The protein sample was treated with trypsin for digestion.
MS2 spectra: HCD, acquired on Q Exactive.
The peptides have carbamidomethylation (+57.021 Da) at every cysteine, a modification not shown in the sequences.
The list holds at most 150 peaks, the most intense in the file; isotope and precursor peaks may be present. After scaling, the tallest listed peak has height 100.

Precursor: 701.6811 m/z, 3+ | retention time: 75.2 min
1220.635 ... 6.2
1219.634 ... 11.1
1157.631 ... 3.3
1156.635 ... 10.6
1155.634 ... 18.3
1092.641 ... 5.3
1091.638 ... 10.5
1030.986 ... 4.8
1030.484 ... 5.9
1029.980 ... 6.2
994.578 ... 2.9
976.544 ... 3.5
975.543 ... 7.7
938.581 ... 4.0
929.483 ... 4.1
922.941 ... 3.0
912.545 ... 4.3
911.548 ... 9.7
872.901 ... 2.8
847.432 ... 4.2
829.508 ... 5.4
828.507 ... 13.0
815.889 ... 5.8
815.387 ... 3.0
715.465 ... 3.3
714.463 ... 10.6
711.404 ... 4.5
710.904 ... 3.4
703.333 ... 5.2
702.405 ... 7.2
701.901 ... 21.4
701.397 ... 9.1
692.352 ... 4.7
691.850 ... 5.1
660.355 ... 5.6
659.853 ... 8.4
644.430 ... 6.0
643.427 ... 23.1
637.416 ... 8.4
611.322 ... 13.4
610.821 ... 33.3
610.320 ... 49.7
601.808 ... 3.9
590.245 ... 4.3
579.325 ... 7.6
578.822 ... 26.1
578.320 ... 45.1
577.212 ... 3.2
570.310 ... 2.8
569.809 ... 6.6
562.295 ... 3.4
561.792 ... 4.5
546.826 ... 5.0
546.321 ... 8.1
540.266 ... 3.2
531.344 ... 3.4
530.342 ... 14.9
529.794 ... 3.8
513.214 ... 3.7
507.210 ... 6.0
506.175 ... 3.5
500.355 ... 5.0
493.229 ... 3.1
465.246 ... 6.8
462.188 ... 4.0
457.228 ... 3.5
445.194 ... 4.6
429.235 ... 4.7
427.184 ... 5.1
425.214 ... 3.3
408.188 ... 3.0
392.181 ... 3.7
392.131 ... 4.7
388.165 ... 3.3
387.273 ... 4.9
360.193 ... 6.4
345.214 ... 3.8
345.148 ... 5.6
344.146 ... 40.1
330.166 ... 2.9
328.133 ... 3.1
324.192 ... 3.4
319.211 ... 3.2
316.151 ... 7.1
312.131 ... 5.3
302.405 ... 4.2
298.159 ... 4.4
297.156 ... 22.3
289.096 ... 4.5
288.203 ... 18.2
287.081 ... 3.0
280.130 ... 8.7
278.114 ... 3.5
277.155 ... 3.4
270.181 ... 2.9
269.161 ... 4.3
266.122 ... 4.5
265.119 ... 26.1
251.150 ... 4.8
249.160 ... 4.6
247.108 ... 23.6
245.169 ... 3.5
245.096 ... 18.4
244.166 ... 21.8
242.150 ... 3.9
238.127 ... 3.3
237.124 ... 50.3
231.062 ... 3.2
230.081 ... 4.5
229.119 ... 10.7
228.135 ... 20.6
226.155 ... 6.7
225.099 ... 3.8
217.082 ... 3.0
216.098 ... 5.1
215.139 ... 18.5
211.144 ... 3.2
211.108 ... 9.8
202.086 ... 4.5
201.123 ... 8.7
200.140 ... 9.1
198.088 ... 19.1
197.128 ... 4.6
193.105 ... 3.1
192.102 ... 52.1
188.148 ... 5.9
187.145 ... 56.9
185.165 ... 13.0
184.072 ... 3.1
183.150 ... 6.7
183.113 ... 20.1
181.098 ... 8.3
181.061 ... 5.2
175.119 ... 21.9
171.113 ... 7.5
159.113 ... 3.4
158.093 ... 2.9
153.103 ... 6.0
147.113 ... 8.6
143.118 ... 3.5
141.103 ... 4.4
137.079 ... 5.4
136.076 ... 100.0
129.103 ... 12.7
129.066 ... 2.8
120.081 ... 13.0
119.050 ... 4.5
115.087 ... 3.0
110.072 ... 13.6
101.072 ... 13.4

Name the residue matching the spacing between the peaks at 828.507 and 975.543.
For a gap of 147.036, the match is methionine (M) with oxidation, with residue mass 147.035.

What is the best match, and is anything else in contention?
YTLDDLYPM(+15.99)M(+15.99)NALK(+114.04)LR
Estimated confidence: confident

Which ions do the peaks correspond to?
136.076,immonium Y
137.079,immonium Y M+1
158.093,y1-NH3
175.119,y1
237.124,a2
238.127,a2 M+1
247.108,b2-H2O
265.119,b2
266.122,b2 M+1
288.203,y2
330.166,int TLD
344.146,int LDD
345.148,int LDD M+1
360.193,b3-H2O
392.131,int PM(+15.99)M(+15.99)
392.181,int DLY
445.194,int TLDD
457.228,int LDDL
493.229,b4
506.175,int PM(+15.99)M(+15.99)N
507.210,int DDLY
529.794,y8-CH4SO++
530.342,y3
531.344,y3 M+1
561.792,y8++
562.295,y8++ M+1
577.212,int PM(+15.99)M(+15.99)NA
578.320,y9-CH4SO++
578.822,y9-CH4SO++ M+1
579.325,y9-CH4SO++ M+2
590.245,b5-H2O
601.808,y9-NH3++
610.320,y9++
610.821,y9++ M+1
611.322,y9++ M+2
643.427,y4
644.430,y4 M+1
659.853,y10-CH4SO++
660.355,y10-CH4SO++ M+1
691.850,y10++
692.352,y10++ M+1
703.333,b6-H2O
714.463,y5
715.465,y5 M+1
828.507,y6
829.508,y6 M+1
911.548,y7-CH4SO
912.545,y7-CH4SO M+1
975.543,y7
976.544,y7 M+1
1155.634,y9-CH4SO
1156.635,y9-CH4SO M+1
1157.631,y9-CH4SO M+2
1219.634,y9
1220.635,y9 M+1

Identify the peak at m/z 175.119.
That peak, m/z 175.119, is y1: the last residue (R), charge 1+.